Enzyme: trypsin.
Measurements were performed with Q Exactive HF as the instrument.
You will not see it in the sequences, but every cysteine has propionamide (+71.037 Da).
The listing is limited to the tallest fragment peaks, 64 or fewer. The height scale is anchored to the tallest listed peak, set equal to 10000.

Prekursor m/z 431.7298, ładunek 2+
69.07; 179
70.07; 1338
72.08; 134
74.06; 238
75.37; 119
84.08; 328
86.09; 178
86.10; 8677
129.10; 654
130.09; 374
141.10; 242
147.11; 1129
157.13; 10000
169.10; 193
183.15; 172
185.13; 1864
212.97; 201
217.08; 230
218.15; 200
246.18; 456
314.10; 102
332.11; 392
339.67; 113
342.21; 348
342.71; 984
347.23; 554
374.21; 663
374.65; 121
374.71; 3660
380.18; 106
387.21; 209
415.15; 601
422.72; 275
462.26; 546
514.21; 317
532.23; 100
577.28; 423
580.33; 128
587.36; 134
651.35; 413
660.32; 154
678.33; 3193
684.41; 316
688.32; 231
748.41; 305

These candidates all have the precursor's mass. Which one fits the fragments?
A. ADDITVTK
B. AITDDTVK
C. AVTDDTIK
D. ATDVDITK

Option B: AITDDTVK.

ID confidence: 99%
Interpreted peaks: 157.13 a2, 86.10 immonium L/I, 678.33 y6, 185.13 b2, 147.11 y1, 129.10 y1-H2O, 347.23 y3, 462.26 y4, 246.18 y2, 577.28 y5, 332.11 int. TDD, 130.09 y1-NH3, 84.08 immonium K-NH3, 422.72 precursor-H2O(2+), 74.06 immonium T, 217.08 int. TD, 387.21 y7-H2O(2+), 660.32 y6-H2O, 72.08 immonium V, 339.67 y6(2+), 314.10 int. TDD-H2O